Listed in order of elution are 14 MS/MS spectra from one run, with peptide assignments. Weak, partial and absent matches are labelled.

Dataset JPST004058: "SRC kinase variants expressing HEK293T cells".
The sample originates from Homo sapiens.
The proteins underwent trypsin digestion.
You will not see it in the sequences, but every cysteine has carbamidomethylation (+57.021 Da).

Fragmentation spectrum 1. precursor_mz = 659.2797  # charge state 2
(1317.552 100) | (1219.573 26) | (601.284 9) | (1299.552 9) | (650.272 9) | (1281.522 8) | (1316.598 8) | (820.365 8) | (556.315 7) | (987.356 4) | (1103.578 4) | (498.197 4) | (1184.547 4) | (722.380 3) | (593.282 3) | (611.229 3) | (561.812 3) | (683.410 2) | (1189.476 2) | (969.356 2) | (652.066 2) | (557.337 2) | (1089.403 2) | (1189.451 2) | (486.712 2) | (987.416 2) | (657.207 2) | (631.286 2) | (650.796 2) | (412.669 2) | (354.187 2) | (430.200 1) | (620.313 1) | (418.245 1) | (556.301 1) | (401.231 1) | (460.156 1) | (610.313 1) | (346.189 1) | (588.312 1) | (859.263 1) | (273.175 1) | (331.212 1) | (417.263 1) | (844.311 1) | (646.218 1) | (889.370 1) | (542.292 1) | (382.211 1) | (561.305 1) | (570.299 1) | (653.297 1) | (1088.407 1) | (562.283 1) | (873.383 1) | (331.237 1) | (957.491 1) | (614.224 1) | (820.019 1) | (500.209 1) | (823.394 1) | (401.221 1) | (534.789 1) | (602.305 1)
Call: KTST(ph)PS(ph)PQPSK 55%; else KTS(ph)TPS(ph)PQPSK 30%
Protein's organism: Homo sapiens; Precursor neutral mass: 1316.545 Da
Assigned peaks for the leading candidate: 498.197 = b4, 556.315 = y5, 650.272 = parent-H2O^2+, 722.380 = y7-H3PO4, 820.365 = y7, 889.370 = b8-H3PO4, 969.356 = b8-H2O, 987.356 = b8, 1088.407 = y9, 1189.451 = y10, 1317.552 = parent

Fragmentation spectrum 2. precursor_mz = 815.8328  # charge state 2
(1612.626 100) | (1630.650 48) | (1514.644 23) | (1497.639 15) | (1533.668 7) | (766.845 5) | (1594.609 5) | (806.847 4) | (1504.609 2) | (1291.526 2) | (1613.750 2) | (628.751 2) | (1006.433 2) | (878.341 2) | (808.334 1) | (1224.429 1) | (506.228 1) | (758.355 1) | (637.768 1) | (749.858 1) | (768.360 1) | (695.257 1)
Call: QIS(ph)SEKEEDDNEK 50%; else QISS(ph)EKEEDDNEK 40%
Protein's organism: Homo sapiens; Precursor neutral mass: 1629.651 Da
Assigned peaks for the leading candidate: 695.257 = y11^2+, 766.845 = parent-H3PO4^2+, 878.341 = y7, 1006.433 = y8, 1224.429 = b10-NH3, 1291.526 = y11-H3PO4, 1630.650 = parent

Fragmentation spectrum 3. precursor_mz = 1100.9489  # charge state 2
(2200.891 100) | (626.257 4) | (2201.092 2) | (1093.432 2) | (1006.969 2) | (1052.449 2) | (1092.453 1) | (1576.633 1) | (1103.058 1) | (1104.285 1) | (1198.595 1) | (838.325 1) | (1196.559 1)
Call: TSGGDHAPDS(ph)PSGENSPAPQGR 35%; else TSGGDHAPDSPSGENS(ph)PAPQGR 25%
Precursor neutral mass: 2199.883 Da
Assigned peaks for the leading candidate: 626.257 = b7, 838.325 = b9, 1092.453 = parent-NH3^2+, 1196.559 = y12, 2200.891 = parent

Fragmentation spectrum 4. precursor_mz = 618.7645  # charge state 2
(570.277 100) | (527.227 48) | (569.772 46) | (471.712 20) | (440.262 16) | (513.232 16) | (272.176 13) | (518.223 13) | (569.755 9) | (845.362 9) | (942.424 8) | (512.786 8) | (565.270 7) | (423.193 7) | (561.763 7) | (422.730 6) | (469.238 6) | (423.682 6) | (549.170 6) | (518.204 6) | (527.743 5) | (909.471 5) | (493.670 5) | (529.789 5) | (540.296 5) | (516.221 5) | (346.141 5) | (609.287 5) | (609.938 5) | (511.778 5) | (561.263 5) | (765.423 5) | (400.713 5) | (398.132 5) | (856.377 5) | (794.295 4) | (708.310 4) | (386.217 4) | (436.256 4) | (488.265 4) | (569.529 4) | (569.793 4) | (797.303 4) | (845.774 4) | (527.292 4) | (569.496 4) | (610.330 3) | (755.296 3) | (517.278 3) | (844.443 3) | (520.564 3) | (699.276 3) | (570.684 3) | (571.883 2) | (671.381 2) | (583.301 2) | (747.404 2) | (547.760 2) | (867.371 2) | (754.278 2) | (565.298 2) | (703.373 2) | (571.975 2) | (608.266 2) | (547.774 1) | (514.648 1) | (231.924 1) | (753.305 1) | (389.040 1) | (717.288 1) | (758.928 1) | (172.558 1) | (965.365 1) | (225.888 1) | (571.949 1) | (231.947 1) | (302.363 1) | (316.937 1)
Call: IT(ph)PHT(ph)SPAPR 60%; else IT(ph)PHTS(ph)PAPR 35%
Protein's organism: Homo sapiens; Precursor neutral mass: 1235.514 Da
Assigned peaks for the leading candidate: 272.176 = y2, 346.141 = y6-NH3^2+, 422.730 = y8-H3PO4^2+, 423.193 = y7^2+, 440.262 = y4, 471.712 = y8^2+, 513.232 = y9-H3PO4^2+, 527.292 = y5, 569.772 = parent-H3PO4^2+, 610.330 = y6-H3PO4, 699.276 = b6-H3PO4, 708.310 = y6, 747.404 = y7-H3PO4, 844.443 = y8-H3PO4, 845.362 = y7, 867.371 = b8-H3PO4, 942.424 = y8, 965.365 = b8

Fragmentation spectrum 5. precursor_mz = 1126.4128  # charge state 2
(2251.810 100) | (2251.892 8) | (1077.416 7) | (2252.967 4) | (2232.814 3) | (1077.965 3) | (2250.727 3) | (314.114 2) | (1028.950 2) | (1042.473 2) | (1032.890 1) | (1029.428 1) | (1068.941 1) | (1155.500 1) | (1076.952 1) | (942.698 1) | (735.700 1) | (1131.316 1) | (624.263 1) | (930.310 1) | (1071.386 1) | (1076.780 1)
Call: TLHCEGTEINS(ph)DDEQES(ph)K 50%; else T(ph)LHCEGTEINSDDEQES(ph)K 5%
Precursor neutral mass: 2250.811 Da
Assigned peaks for the leading candidate: 314.114 = y2, 930.310 = y7, 1077.416 = parent-H3PO4^2+, 1155.500 = b10, 2251.810 = parent

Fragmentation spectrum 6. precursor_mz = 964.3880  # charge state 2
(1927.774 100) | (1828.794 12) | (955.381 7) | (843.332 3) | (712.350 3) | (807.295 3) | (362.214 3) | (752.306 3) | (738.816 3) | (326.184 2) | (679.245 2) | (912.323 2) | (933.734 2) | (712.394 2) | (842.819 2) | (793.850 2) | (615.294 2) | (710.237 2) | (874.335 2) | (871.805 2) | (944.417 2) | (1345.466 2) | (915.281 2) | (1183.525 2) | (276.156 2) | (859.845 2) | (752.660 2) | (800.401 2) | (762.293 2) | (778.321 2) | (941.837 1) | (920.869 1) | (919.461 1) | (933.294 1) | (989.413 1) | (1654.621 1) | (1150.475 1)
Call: DKPEIEDVGS(ph)DEEEEK 90%
Molecular formula: C75H119N18O39P; Precursor error: -0.3 ppm; Explained intensity: 66%; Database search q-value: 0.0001; Precursor neutral mass: 1926.761 Da; Stretches of unproven order: D1-K2, P3-I5, D7-S10, D11-E13, E15-K16
Assigned peaks: 276.156 = y2, 712.350 = b6, 762.293 = b13^2+, 778.321 = y6, 793.850 = y14-H3PO4^2+, 842.819 = y14^2+, 955.381 = parent-H2O^2+, 1150.475 = b10, 1345.466 = y11, 1927.774 = parent

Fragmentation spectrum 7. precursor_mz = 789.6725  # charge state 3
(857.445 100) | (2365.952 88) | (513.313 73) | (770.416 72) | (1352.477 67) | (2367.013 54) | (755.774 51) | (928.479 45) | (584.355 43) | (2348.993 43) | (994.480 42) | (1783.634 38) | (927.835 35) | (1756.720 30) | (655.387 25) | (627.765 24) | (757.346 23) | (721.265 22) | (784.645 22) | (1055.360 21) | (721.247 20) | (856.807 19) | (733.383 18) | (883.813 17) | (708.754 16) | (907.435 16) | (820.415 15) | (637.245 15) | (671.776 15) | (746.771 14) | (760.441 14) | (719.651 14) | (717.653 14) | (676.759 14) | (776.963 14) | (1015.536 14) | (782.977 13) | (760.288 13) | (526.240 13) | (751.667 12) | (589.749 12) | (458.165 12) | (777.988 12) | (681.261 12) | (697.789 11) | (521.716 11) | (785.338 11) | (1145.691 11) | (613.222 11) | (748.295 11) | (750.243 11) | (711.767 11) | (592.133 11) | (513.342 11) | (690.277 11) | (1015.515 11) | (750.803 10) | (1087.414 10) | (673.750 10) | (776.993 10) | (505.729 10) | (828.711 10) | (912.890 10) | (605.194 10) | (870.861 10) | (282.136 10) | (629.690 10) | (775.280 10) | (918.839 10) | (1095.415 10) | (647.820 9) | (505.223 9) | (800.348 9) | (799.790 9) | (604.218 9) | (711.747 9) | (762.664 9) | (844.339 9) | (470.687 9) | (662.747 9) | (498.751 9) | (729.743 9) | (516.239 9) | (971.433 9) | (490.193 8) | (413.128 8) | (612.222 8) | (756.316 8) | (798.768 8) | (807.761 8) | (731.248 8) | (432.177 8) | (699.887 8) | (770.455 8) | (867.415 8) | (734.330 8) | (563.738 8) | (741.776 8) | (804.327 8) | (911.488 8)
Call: S(ph)VSESHTSCPAESASDAAPLQR 40%; else SVSESHTS(ph)CPAESASDAAPLQR 15%; else SVS(ph)ESHTSCPAESASDAAPLQR 10%; else SVSES(ph)HTSCPAESASDAAPLQR 10%
Precursor neutral mass: 2365.996 Da
Assigned peaks for the leading candidate: 513.313 = y4, 584.355 = y5, 612.222 = b11^2+, 647.820 = y13-H2O^2+, 655.387 = y6, 746.771 = b14-H2O^2+, 755.774 = b14^2+, 770.416 = y7, 856.807 = b16^2+, 857.445 = y8, 918.839 = b18-H2O^2+, 927.835 = b18^2+, 928.479 = y9, 1015.515 = y10, 1055.360 = b9, 1352.477 = b12, 1756.720 = b18-H3PO4, 1783.634 = b17

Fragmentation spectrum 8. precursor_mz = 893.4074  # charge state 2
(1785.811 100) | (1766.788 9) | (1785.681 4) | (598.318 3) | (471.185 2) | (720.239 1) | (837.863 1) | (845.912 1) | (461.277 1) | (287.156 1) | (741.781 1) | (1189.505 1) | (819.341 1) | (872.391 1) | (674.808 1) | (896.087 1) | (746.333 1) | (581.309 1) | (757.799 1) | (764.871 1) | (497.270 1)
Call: LPSAQTPNGTDY(ph)VASGK 55%; else LPSAQTPNGTDYVAS(ph)GK 15%; else LPSAQTPNGT(ph)DYVASGK 10%
Protein's organism: Homo sapiens; Precursor neutral mass: 1784.800 Da
Assigned peaks for the leading candidate: 461.277 = y5, 497.270 = b5, 598.318 = b6, 819.341 = y7, 1785.811 = parent

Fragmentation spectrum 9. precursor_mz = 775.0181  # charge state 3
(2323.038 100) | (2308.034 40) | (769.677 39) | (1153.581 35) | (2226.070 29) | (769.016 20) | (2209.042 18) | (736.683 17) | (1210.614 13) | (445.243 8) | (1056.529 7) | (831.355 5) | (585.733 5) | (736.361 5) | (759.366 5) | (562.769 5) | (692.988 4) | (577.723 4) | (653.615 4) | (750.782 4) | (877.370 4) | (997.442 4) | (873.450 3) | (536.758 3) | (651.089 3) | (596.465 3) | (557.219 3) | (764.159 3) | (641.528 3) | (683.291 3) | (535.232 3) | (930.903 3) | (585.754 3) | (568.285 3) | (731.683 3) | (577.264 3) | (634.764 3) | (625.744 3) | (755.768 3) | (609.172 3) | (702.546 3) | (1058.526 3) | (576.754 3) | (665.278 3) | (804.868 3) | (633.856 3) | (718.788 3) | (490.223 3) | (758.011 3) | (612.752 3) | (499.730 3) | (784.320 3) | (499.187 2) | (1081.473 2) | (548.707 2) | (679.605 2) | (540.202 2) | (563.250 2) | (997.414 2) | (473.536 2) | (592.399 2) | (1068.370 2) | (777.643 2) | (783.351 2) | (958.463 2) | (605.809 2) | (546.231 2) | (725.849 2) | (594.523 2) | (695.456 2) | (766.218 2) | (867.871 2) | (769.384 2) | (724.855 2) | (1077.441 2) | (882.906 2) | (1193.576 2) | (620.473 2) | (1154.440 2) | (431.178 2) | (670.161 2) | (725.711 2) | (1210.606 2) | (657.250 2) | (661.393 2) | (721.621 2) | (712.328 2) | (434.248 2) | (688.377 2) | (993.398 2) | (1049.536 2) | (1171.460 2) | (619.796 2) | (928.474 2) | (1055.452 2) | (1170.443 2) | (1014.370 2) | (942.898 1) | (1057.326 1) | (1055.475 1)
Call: QLS(ph)HDHESVGPPSLDAQPNSK 70%; else QLSHDHES(ph)VGPPSLDAQPNSK 20%
Protein's organism: Homo sapiens; Precursor neutral mass: 2322.032 Da
Assigned peaks for the leading candidate: 445.243 = y4, 548.707 = b9-NH3^2+, 557.219 = b9^2+, 563.250 = b5-H3PO4, 568.285 = y11-H2O^2+, 585.733 = b10^2+, 605.809 = y12^2+, 625.744 = b11-NH3^2+, 759.366 = y7, 769.016 = parent-H2O^3+, 831.355 = b15-H2O^2+, 930.903 = b17-H2O^2+, 1014.370 = b8, 1056.529 = y10, 1153.581 = y11, 1170.443 = b10, 1193.576 = y12-NH3, 1210.606 = y12, 2323.038 = parent

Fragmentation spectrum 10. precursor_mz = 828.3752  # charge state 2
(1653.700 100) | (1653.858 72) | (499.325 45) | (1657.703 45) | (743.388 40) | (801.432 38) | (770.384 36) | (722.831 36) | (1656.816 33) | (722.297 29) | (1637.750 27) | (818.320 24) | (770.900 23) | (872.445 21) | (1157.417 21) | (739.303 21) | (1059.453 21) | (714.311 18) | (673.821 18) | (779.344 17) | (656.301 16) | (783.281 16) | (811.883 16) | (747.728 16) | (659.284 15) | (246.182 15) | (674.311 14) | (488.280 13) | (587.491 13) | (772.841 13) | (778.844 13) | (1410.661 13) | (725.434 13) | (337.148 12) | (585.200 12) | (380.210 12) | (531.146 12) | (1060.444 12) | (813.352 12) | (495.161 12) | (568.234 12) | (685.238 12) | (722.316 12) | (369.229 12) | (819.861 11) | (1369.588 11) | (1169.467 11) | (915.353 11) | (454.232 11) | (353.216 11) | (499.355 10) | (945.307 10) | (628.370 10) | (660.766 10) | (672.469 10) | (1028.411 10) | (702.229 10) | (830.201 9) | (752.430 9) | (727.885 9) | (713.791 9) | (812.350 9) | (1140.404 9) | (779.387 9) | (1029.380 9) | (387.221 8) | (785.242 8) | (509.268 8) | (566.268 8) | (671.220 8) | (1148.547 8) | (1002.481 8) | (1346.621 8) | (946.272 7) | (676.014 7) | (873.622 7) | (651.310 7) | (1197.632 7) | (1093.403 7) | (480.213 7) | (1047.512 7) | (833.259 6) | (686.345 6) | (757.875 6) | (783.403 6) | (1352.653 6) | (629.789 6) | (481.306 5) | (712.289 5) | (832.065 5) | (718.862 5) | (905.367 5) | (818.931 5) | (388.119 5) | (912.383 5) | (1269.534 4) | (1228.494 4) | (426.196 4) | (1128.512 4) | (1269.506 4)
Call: VLSSTS(ph)EEDEPGVVK 45%; else VLSST(ph)SEEDEPGVVK 45%; else VLSS(ph)TSEEDEPGVVK 5%
Protein's organism: Homo sapiens; Precursor neutral mass: 1654.736 Da
Assigned peaks for the leading candidate: 246.182 = y2, 387.221 = b4, 488.280 = b5, 499.325 = y5, 628.370 = y6, 629.789 = y12-H3PO4^2+, 686.345 = b7-H3PO4, 713.791 = y13-NH3^2+, 722.297 = y13^2+, 743.388 = y7, 778.844 = y14^2+, 779.344 = y14^2+ isotope, 779.387 = parent-H3PO4^2+, 819.861 = parent-NH3^2+, 872.445 = y8, 1059.453 = b10-H3PO4, 1157.417 = b10, 1269.534 = y11

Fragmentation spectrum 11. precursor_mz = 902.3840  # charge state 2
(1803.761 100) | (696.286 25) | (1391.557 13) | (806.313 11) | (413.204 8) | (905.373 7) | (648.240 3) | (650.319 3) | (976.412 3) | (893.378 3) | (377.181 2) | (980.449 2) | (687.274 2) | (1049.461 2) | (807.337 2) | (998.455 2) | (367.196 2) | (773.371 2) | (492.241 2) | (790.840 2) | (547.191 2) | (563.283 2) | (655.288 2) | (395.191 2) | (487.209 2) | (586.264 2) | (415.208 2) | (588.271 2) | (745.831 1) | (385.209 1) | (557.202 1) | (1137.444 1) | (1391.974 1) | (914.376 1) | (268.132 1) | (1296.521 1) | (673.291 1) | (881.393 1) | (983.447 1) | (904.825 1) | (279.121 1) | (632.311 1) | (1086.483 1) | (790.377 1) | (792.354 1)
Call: EPSVPASCAVSATY(ph)ER 90%
Molecular formula: C72H115N20O30PS; Precursor error: -0.7 ppm; Explained intensity: 84%; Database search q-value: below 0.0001; Protein's organism: Homo sapiens; Precursor neutral mass: 1802.753 Da; Stretches of unproven order: E1-S3, P5-C8, S11-A12, Y14-R16
Assigned peaks: 385.209 = a4, 395.191 = b4-H2O, 413.204 = b4, 492.241 = b5-H2O, 547.191 = y3, 563.283 = b6-H2O, 586.264 = int PASCAV, 648.240 = y4, 650.319 = b7-H2O, 687.274 = y12-H2O^2+, 696.286 = y12^2+, 745.831 = y13^2+, 806.313 = y6, 881.393 = b9-H2O, 893.378 = parent-H2O^2+, 905.373 = y7, 976.412 = y8, 980.449 = b10-H2O, 998.455 = b10, 1391.557 = y12, 1803.761 = parent

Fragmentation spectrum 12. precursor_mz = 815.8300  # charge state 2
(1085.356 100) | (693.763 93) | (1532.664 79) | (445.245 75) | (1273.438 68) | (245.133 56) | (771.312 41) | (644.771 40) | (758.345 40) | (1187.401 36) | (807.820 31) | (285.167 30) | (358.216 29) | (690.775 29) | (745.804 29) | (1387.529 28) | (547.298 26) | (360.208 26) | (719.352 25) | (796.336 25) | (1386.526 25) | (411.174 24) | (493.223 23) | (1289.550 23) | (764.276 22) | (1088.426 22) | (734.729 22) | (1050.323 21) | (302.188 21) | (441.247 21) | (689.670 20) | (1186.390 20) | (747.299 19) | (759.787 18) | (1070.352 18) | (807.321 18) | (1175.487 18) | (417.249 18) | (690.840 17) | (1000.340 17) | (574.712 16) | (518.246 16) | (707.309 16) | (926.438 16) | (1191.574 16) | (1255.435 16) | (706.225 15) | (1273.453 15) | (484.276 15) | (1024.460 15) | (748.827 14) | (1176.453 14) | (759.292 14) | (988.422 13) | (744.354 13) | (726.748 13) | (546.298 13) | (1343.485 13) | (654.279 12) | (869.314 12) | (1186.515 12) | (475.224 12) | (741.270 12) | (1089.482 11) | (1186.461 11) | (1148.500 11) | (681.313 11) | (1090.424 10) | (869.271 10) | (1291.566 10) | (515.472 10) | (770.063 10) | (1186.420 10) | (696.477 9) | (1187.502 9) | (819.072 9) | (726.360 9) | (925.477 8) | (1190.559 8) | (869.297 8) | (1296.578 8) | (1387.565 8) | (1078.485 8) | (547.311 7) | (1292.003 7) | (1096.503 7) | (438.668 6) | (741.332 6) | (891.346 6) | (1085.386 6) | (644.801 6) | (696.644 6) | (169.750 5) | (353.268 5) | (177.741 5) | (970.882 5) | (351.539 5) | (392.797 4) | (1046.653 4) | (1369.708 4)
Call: LMLSTSEYS(ph)QS(ph)PK 85%; else LMLSTSEY(ph)SQS(ph)PK 10%
Molecular formula: C63H105N15O29P2S; Precursor error: +3.4 ppm; Explained intensity: 39%; Protein's organism: Homo sapiens; Precursor neutral mass: 1629.645 Da; Stretches of unproven order: S6-E7, S9-K13
Assigned peaks for the leading candidate: 245.133 = b2, 358.216 = b3, 441.247 = y4-H3PO4, 445.245 = b4, 546.298 = b5, 644.771 = y11-H3PO4^2+, 693.763 = y11^2+, 706.225 = y5, 744.354 = b7-H2O, 759.292 = y12^2+, 759.787 = y12^2+ isotope, 771.312 = y6-H3PO4, 807.321 = parent-NH3^2+, 807.820 = parent-NH3^2+ isotope, 869.297 = y6, 1085.356 = y8, 1088.426 = y9-H3PO4, 1186.420 = y9, 1255.435 = y10-H2O, 1273.438 = y10, 1386.526 = y11, 1387.529 = y11 isotope

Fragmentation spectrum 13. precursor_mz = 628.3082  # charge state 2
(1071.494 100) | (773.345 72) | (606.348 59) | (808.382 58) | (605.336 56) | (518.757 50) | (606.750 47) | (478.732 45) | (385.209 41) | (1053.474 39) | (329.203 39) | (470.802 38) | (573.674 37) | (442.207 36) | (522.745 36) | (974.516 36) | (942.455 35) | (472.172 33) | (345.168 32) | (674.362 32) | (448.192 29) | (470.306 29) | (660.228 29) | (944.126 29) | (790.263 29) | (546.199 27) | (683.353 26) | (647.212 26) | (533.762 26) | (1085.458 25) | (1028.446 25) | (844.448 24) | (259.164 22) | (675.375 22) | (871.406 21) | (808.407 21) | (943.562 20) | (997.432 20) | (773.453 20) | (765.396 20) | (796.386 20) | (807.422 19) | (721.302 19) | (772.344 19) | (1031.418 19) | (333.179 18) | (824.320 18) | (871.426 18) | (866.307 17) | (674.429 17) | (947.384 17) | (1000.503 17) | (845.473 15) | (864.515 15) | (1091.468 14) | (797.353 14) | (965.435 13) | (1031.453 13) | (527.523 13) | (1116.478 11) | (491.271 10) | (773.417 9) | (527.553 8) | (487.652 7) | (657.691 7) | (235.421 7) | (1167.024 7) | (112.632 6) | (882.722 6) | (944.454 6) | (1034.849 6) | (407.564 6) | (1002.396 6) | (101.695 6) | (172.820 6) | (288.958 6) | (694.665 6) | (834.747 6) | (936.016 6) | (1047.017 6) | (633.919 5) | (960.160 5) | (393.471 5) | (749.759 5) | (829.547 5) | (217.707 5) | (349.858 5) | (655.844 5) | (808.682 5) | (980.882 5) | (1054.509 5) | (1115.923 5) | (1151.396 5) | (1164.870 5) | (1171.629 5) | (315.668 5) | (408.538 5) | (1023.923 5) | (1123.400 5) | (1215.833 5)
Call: AIEAVS(ph)PGLYR 70%; else AIEAVSPGLY(ph)R 30%
Protein's organism: Homo sapiens; Precursor neutral mass: 1254.602 Da
Assigned peaks for the leading candidate: 385.209 = b4, 605.336 = y5, 674.362 = y6-H3PO4, 772.344 = y6, 773.417 = y7-H3PO4, 871.406 = y7, 942.455 = y8, 1053.474 = y9-H2O, 1071.494 = y9

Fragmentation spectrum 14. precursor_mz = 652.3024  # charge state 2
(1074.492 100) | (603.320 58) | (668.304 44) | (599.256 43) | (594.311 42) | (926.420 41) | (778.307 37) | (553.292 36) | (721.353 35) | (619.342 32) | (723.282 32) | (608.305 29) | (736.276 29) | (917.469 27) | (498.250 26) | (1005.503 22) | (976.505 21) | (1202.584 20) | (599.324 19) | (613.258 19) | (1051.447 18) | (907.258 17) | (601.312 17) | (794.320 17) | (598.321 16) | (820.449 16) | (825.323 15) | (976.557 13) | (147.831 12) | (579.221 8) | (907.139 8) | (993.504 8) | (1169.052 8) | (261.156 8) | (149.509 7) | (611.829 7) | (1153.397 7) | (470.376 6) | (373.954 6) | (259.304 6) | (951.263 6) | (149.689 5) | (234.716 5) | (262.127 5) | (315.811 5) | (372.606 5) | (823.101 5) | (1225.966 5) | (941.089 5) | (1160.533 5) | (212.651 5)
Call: TQS(ph)SLVEAFNK 70%; else TQSS(ph)LVEAFNK 30%
Protein's organism: Homo sapiens; Precursor neutral mass: 1302.590 Da
Assigned peaks for the leading candidate: 261.156 = y2, 579.221 = b5-H2O, 598.321 = b6-H3PO4, 603.320 = parent-H3PO4^2+, 608.305 = y5, 820.449 = y7, 976.505 = y9-H3PO4, 1074.492 = y9